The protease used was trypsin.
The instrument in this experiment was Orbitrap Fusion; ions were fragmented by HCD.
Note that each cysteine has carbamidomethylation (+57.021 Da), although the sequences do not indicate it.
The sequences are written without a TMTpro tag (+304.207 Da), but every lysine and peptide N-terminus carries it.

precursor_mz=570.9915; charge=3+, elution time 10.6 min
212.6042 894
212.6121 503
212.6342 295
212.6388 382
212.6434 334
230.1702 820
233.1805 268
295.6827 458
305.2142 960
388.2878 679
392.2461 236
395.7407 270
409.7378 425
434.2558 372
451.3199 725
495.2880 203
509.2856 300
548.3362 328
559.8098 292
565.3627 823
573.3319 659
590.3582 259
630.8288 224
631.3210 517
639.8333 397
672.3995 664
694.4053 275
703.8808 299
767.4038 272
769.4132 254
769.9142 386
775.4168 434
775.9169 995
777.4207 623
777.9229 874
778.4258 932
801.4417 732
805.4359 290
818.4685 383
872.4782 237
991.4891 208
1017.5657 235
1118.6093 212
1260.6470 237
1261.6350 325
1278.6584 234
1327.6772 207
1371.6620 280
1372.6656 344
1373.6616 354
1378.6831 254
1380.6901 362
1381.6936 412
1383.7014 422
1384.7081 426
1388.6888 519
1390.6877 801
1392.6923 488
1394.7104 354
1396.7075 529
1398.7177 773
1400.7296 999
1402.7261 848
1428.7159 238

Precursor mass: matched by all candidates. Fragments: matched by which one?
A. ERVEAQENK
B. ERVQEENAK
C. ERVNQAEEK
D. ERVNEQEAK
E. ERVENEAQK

Best fit: A

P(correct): 99%
Peaks accounted for:
295.6827 → b2++
305.2142 → whole tag
409.7378 → b4++
434.2558 → b1+
451.3199 → y1+
509.2856 → b6++
548.3362 → y2-NH3+
565.3627 → y2+
573.3319 → b2-NH3+
590.3582 → b2+
630.8288 → b8++
672.3995 → b3-NH3+
694.4053 → y3+
801.4417 → b4-NH3+
805.4359 → y4-NH3+
818.4685 → b4+
872.4782 → b5-NH3+
1017.5657 → b6+
1260.6470 → b8+